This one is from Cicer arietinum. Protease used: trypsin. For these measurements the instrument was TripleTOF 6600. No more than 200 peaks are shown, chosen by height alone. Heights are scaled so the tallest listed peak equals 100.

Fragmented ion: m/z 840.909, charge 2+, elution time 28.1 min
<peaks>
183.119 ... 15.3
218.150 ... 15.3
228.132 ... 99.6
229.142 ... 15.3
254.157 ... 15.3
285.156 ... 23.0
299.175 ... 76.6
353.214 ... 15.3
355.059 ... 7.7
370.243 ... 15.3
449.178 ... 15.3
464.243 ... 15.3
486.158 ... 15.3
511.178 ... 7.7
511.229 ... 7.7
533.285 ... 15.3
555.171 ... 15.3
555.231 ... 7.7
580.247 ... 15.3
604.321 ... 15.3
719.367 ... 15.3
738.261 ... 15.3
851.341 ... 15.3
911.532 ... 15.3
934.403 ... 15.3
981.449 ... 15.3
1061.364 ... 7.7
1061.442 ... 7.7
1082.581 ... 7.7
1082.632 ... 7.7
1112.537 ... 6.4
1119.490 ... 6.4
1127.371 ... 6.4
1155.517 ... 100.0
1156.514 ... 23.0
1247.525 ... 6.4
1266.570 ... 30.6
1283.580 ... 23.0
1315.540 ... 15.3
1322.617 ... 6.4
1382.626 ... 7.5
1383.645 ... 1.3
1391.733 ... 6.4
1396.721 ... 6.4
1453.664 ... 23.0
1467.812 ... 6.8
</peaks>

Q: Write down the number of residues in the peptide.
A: Residue count: 16.

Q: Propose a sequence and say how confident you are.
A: LNAVQSSFDDADSIAK - 99%

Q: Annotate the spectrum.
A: y2 (218.150), y5 (533.285), y6 (604.321), y7 (719.367), y9 (981.449), y11 (1155.517), y12 (1283.580), y13 (1382.626), y14 (1453.664), b2 (228.132), b3 (299.175), y12-NH3 (1266.570), internal NAV (285.156), y11 isotope (1156.514)

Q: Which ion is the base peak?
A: For m/z 1155.517, the assignment is y11: the last 11 residues (SSFDDADSIAK), charge 1+.